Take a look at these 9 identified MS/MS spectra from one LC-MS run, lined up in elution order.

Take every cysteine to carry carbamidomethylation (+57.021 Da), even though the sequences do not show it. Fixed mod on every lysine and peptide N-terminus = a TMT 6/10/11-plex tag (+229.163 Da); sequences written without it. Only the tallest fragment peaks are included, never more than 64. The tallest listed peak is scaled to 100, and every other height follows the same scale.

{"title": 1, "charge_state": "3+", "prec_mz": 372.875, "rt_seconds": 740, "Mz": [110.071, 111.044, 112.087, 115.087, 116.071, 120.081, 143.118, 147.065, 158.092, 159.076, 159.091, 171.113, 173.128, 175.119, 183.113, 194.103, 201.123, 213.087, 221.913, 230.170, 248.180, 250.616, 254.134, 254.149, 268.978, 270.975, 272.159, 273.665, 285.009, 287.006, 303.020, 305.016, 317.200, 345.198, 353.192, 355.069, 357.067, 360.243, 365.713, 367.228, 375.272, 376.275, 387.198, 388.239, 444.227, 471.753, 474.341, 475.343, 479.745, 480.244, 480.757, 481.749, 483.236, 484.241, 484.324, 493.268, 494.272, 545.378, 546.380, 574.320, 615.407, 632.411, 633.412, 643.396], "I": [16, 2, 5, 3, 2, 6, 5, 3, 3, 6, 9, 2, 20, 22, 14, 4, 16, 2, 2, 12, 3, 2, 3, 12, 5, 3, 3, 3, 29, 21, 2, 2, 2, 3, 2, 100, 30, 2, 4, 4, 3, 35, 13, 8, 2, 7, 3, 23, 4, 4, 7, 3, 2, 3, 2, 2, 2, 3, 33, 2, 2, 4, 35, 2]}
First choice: SAWRPDR
Confidence: 90%
Competing matches: none in contention
Calculated mass: 1115.6039 Da
Identified fragments: 112.09 is R-NH3 immonium, 158.09 is y1-NH3, 159.09 is W immonium, 175.12 is y1, 194.10 is y3²⁺, 230.17 is intact tag, 317.20 is b1, 360.24 is a2, 365.71 is b4²⁺, 387.20 is y3, 388.24 is b2, 471.75 is b6²⁺, 574.32 is b3

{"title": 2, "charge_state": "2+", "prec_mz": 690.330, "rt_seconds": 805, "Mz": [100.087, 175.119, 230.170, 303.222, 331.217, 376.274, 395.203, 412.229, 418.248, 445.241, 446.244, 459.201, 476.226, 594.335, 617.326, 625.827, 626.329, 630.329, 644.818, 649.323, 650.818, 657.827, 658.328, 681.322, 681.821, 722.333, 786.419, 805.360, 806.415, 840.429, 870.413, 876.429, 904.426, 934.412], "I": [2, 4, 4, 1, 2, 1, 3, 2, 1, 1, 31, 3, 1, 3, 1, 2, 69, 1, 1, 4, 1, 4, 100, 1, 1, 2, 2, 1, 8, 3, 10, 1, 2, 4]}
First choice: TDPDM[Oxidation]VPGM[Oxidation]R
Confidence: 99%
Competing matches: none in contention
Calculated mass: 1378.6424 Da
Identified fragments: 175.12 is y1, 230.17 is intact tag, 303.22 is a1, 331.22 is b1, 412.23 is y4-CH4SO, 418.25 is a2, 446.24 is b2, 459.20 is y4-NH3, 476.23 is y4, 630.33 is a4, 658.33 is b4, 681.32 is precursor-H2O²⁺, 681.82 is precursor-NH3²⁺, 722.33 is y6, 805.36 is b5, 840.43 is b6-CH4SO, 870.41 is y8-CH4SO, 876.43 is a6, 904.43 is b6, 934.41 is y8

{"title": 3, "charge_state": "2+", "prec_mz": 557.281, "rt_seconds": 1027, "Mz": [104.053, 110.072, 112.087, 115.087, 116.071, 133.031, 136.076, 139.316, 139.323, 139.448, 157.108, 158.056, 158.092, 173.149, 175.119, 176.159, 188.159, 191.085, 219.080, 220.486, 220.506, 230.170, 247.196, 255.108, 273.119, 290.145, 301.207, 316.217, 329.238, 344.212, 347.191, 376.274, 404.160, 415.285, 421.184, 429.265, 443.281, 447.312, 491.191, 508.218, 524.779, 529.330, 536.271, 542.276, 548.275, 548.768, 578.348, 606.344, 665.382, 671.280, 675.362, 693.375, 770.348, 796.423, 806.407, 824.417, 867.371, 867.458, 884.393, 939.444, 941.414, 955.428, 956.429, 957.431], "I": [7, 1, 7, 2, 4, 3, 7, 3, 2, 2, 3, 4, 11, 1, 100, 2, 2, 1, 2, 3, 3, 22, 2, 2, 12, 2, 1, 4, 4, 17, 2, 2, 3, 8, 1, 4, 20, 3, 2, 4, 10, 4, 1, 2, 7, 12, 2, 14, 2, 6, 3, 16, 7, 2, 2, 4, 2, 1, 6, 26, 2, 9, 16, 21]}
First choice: NVYSMDR
Confidence: 99%
Competing matches: none in contention
Calculated mass: 1112.5487 Da
Identified fragments: 104.05 is M immonium, 112.09 is R-NH3 immonium, 136.08 is Y immonium, 157.11 is y1-H2O, 158.09 is y1-NH3, 175.12 is y1, 191.09 is int. SM-CO, 219.08 is int. SM, 230.17 is intact tag, 273.12 is y2-NH3, 290.15 is y2, 316.22 is a1, 344.21 is b1, 404.16 is y3-NH3, 415.29 is a2, 421.18 is y3, 443.28 is b2, 491.19 is y4-NH3, 508.22 is y4, 548.28 is precursor-H2O²⁺, 548.77 is precursor-NH3²⁺, 578.35 is a3, 606.34 is b3, 665.38 is a4, 671.28 is y5, 675.36 is b4-H2O, 693.38 is b4, 770.35 is y6, 796.42 is a5, 806.41 is b5-H2O, 824.42 is b5, 939.44 is b6

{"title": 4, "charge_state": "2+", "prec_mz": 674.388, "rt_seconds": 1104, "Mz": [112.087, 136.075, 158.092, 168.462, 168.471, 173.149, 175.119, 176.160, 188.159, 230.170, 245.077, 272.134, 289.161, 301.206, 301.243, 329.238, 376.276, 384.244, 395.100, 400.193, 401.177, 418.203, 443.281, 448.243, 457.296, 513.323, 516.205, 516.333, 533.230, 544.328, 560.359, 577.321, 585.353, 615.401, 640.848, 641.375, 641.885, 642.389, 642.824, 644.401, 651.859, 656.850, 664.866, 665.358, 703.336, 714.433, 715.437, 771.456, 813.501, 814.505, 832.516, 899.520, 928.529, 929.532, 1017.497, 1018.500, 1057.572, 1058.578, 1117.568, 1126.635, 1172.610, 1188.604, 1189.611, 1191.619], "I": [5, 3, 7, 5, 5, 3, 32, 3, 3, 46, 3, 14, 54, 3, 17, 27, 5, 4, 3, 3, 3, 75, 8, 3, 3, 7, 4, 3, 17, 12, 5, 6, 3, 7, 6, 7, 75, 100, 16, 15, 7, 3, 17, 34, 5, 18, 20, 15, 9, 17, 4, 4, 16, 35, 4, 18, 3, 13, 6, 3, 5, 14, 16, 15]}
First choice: M[Oxidation]TVPNPSK
Confidence: 90%
Competing matches: none in contention
Calculated mass: 1346.7634 Da
Identified fragments: 230.17 is intact tag, 376.28 is y1, 513.32 is b3-CH4SO, 560.36 is y3, 577.32 is b3, 642.39 is precursor-CH4SO²⁺, 771.46 is y5
Probably mixed in: VNTVAVNENR/2 at m/z 672.88, with 175.12 is y1, 289.16 is y2, 418.20 is y3, 443.28 is b2, 544.33 is b3, 714.43 is b5, 813.50 is b6

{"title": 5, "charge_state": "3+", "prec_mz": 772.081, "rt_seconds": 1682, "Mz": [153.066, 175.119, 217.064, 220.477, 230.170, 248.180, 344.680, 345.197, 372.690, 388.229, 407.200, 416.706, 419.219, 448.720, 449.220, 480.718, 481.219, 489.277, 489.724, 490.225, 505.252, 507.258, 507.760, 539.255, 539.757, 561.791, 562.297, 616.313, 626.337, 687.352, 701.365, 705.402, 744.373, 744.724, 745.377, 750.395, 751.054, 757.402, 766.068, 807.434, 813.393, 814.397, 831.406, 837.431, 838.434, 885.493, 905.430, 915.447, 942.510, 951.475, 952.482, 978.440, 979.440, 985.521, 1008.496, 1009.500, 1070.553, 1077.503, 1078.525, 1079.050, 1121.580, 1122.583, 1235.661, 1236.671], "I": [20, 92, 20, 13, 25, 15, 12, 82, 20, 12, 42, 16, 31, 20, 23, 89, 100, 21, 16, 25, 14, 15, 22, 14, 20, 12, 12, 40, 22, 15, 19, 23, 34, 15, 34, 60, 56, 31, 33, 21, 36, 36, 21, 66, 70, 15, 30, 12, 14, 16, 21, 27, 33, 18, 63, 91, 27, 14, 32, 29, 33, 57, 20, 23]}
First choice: DVQEALGPTLRPGGSTTTER
Confidence: 90%
Competing matches: none in contention
Calculated mass: 2313.2127 Da
Identified fragments: 175.12 is y1, 230.17 is intact tag, 345.20 is b1, 701.37 is b4, 705.40 is b11²⁺, 766.07 is precursor-H2O³⁺, 807.43 is y16²⁺, 885.49 is b6, 905.43 is y9, 942.51 is b7, 985.52 is y19²⁺, 1070.55 is b19²⁺, 1236.67 is b10-NH3

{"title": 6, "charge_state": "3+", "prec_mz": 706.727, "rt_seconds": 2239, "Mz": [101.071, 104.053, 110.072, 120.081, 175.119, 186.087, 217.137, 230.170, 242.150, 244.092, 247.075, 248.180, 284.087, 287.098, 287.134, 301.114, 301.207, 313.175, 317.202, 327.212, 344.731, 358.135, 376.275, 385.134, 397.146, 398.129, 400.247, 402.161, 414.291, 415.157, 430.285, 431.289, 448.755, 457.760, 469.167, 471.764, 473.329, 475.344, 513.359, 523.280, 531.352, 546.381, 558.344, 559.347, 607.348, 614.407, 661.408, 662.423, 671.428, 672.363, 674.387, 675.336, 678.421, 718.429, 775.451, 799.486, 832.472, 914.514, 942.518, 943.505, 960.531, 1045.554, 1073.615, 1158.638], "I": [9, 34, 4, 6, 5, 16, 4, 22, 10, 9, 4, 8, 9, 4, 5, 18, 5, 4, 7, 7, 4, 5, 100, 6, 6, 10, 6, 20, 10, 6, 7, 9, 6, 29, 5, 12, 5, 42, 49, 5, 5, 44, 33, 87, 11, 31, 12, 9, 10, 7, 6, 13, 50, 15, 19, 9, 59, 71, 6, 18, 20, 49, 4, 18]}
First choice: ALVTGQDMIQGGGDAVK
Confidence: 99%
Competing matches: none in contention
Calculated mass: 2117.1556 Da
Identified fragments: 101.07 is Q immonium, 104.05 is M immonium, 186.09 is int. GQ, 230.17 is intact tag, 242.15 is int. IQ, 244.09 is int. QD, 247.08 is int. DM, 287.10 is int. GGGD, 287.13 is int. TGQ, 301.11 is int. GQD, 301.21 is b1, 376.28 is y1, 402.16 is int. TGQD, 414.29 is b2, 471.76 is y8-H2O²⁺, 475.34 is y2, 513.36 is b3, 546.38 is y3, 614.41 is b4, 661.41 is y4, 671.43 is b5, 718.43 is y5, 775.45 is y6, 799.49 is b6, 832.47 is y7, 914.51 is b7, 942.52 is y8-H2O, 943.51 is y8-NH3, 960.53 is y8, 1045.55 is b8, 1073.62 is y9, 1158.64 is b9

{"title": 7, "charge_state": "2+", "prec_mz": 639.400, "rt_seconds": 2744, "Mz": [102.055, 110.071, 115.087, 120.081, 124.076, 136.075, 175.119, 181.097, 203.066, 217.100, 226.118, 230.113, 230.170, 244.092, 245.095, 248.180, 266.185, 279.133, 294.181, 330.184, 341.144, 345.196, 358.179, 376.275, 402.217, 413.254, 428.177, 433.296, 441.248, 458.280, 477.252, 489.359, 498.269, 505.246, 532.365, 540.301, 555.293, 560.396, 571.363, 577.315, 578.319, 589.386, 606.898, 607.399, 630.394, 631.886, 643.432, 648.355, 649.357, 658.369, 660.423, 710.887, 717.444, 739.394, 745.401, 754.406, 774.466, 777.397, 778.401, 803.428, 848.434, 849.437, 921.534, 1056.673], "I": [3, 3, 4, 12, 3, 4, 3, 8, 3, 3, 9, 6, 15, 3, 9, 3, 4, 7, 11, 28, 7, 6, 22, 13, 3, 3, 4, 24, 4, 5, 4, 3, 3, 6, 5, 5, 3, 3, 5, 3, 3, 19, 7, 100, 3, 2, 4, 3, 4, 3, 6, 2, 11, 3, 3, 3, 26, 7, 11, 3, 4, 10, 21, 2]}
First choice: DLLM[Oxidation]ALK
Confidence: 90%
Competing matches: none in contention
Calculated mass: 1276.7830 Da
Identified fragments: 230.17 is intact tag, 345.20 is b1, 376.28 is y1, 458.28 is b2, 489.36 is y2, 560.40 is y3, 571.36 is b3, 607.40 is precursor-CH4SO²⁺, 630.39 is precursor-H2O²⁺, 643.43 is y4-CH4SO

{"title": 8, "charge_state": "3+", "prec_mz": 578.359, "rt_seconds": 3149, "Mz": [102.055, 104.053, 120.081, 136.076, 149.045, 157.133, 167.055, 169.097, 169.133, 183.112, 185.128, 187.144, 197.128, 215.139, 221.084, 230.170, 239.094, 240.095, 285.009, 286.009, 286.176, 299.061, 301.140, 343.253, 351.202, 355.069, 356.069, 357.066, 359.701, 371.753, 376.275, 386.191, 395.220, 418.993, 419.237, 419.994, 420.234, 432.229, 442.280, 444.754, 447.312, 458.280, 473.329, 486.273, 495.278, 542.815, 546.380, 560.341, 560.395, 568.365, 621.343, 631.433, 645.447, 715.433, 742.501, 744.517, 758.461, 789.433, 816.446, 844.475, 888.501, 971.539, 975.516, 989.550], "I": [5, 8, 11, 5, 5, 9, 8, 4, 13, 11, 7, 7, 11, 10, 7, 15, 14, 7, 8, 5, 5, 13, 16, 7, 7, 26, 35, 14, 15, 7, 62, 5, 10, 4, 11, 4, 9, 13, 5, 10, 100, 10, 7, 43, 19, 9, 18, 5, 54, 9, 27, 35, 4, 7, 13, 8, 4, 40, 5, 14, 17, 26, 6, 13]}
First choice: LDYPAVTLAIAK
Confidence: 99%
Competing matches: none in contention
Calculated mass: 1732.0541 Da
Identified fragments: 136.08 is Y immonium, 157.13 is int. LA-CO, 169.10 is int. PA, 185.13 is int. LA, 187.14 is int. TL-CO, 197.13 is int. TL-H2O, 215.14 is int. TL, 230.17 is intact tag, 286.18 is int. TLA, 343.25 is b1, 376.28 is y1, 447.31 is y2, 458.28 is b2, 560.40 is y3, 621.34 is b3, 631.43 is y4, 744.52 is y5, 789.43 is b5, 888.50 is b6, 971.54 is b7-H2O, 989.55 is b7

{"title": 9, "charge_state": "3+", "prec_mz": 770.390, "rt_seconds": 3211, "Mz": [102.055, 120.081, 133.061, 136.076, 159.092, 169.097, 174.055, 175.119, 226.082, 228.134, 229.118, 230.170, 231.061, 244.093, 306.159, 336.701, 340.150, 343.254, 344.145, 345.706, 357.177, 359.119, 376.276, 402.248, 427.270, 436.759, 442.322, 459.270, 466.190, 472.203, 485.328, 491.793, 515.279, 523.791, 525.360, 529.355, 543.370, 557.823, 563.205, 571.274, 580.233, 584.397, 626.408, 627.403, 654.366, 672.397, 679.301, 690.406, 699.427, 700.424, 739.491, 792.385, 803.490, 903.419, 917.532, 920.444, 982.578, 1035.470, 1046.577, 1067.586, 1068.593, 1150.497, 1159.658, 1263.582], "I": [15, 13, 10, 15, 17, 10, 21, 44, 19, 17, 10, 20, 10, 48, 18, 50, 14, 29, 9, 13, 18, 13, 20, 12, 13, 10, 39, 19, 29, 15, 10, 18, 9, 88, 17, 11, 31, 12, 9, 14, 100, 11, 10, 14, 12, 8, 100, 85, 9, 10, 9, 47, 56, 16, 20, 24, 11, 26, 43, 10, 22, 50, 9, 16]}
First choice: LVTM[Oxidation]LNELDDQLVNCMR
Confidence: 99%
Competing matches: none in contention
Calculated mass: 2308.1428 Da
Identified fragments: 102.06 is E immonium, 175.12 is y1, 226.08 is int. NE-H2O, 228.13 is int. LN, 229.12 is int. LD, 230.17 is intact tag, 231.06 is int. DD, 244.09 is int. NE, 306.16 is y2, 343.25 is b1, 344.15 is int. LDD, 357.18 is int. LNE, 359.12 is int. DDQ, 442.32 is b2, 466.19 is y3, 472.20 is int. NELD, 525.36 is b3-H2O, 543.37 is b3, 563.21 is y4-NH3, 580.23 is y4, 626.41 is b4-CH4SO, 672.40 is b4-H2O, 679.30 is y5, 690.41 is b4, 739.49 is b5-CH4SO, 792.39 is y6, 803.49 is b5, 903.42 is y7-NH3, 917.53 is b6, 920.44 is y7, 982.58 is b7-CH4SO, 1035.47 is y8, 1046.58 is b7, 1150.50 is y9, 1159.66 is b8, 1263.58 is y10

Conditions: Sample from Oceanidesulfovibrio marinus. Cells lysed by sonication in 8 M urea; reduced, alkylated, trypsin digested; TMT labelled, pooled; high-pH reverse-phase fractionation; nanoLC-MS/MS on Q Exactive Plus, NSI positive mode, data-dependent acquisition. The proteins underwent trypsin digestion. Note that the data were acquired on Q Exactive Plus with HCD fragmentation.